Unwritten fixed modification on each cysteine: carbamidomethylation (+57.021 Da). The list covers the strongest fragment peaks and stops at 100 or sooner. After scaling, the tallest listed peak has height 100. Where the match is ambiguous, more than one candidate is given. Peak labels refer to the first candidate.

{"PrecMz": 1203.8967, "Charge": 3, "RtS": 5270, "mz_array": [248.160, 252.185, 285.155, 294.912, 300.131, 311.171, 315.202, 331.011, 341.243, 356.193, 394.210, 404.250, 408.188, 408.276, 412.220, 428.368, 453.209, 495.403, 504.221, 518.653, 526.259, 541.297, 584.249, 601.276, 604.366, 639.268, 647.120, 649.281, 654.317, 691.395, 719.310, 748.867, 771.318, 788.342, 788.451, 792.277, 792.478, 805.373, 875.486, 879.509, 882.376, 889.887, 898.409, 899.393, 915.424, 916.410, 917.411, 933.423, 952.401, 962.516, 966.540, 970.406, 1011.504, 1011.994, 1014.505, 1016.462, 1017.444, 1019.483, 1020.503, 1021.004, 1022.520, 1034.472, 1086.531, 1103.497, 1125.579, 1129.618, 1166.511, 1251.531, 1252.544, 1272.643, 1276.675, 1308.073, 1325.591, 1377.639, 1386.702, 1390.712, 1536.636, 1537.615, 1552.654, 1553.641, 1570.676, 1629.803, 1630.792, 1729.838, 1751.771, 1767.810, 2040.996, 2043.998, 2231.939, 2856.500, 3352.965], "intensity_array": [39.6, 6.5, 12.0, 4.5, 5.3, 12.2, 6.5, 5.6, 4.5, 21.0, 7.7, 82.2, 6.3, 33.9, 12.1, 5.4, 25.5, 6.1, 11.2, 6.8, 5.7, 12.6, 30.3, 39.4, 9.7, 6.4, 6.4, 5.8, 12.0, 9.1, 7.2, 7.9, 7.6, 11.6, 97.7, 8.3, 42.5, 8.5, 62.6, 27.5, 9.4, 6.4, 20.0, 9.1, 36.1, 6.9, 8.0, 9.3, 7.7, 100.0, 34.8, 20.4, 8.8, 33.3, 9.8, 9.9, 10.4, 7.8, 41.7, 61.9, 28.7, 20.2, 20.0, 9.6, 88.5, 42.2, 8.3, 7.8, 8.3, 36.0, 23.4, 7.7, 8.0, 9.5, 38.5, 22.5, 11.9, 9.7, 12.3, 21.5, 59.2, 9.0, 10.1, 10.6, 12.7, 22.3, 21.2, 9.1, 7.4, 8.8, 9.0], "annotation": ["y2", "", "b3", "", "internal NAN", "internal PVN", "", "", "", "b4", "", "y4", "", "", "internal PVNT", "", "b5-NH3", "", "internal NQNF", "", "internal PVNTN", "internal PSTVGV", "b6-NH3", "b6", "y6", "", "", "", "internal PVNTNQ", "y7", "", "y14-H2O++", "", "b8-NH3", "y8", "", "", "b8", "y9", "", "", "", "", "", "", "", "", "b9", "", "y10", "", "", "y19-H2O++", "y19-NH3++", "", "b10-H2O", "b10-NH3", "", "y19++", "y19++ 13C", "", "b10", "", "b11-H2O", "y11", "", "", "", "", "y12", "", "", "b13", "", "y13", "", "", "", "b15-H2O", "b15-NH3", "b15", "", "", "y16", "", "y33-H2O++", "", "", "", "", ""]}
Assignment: GLNANMGFQTSGFNMPVNTNQNFYSSPSTVGVTK (99%)
Calculated mass: 3608.6664 Da | Precursor mass error: +0.5 ppm | Bonds covered: 19 of 33 | Protein: SCY1-like protein 2 (SCYL2, Q6P3W7) | Protein positions: 772-805

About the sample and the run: The sample was taken from Homo sapiens. The sample: strain: A549; material: cells; treatment: TNF-alpha; extract: FLAG-TNF receptor complex pull-down, in-gel digestion; method: SILAC labelling; fraction: 3. The technique used to fragment the peptides was HCD.